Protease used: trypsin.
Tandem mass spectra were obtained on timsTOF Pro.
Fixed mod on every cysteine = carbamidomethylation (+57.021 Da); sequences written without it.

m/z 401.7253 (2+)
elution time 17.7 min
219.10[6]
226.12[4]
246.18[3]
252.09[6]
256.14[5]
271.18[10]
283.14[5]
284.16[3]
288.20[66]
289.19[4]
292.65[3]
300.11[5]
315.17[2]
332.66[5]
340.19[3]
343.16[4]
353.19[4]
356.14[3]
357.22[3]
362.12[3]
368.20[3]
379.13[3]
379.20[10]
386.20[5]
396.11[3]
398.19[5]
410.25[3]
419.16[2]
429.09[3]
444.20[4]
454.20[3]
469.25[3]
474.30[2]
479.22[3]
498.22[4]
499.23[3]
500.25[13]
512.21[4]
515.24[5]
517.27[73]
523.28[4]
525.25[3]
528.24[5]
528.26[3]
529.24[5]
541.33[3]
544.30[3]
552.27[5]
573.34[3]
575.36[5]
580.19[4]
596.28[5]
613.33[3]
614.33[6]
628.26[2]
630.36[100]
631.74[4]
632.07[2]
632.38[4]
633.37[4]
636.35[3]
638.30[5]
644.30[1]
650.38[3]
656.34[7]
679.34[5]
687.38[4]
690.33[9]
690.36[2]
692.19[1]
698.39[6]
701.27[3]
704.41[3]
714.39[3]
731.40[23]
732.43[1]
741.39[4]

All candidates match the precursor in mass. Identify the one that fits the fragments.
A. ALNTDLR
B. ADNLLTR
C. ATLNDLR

C, that is, ATLNDLR. Matches (b and y ions) = 3 for A, 1 for B and 5 for C.

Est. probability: 95%
Identified fragments: 288.20 -> y2 | 517.27 -> y4 | 630.36 -> y5 | 731.40 -> y6 | 515.24 -> b5 | 271.18 -> y2-NH3 | 386.20 -> y3-NH3 | 500.25 -> y4-NH3 | 613.33 -> y5-NH3 | 714.39 -> y6-NH3 | 498.22 -> b5-NH3